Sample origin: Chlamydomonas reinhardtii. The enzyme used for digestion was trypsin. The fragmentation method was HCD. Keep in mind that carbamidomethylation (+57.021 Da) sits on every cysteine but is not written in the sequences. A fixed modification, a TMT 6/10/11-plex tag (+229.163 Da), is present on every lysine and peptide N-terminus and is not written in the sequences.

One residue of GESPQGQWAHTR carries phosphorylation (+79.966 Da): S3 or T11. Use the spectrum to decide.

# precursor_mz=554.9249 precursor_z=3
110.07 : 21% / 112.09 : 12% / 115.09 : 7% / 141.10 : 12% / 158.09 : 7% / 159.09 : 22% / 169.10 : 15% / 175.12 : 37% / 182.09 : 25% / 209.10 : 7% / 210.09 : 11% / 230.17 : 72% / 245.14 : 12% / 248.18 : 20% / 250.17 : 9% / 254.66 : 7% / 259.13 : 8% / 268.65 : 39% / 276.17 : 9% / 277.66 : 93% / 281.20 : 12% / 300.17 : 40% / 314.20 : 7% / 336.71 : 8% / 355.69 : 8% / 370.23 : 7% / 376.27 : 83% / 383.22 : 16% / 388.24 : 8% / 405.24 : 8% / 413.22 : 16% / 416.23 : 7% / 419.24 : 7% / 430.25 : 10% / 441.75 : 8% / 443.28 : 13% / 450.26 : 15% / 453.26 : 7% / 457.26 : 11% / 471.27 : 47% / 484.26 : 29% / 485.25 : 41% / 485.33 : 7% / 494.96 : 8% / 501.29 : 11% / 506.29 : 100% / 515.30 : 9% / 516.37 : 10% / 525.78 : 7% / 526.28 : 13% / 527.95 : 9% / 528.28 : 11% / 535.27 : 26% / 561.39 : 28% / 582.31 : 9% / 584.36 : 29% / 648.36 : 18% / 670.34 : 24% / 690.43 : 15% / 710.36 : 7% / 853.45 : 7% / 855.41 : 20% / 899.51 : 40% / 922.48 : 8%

It is S3, and not T11, that fits y4 at 484.26, y5 at 670.34 and y7 at 855.41. Assigned site S3: GES[Phospho]PQGQWAHTR.

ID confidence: 0.99
What each peak is: 110.07 -> imm. H, 112.09 -> imm. R-NH3, 158.09 -> y1-NH3, 159.09 -> imm. W, 175.12 -> y1, 230.17 -> cleaved tag, 276.17 -> y2, 388.24 -> a2, 413.22 -> y3, 416.23 -> b2, 484.26 -> y4, 485.25 -> b3-H3PO4, 582.31 -> b4-H3PO4, 670.34 -> y5, 710.36 -> b5-H3PO4, 855.41 -> y7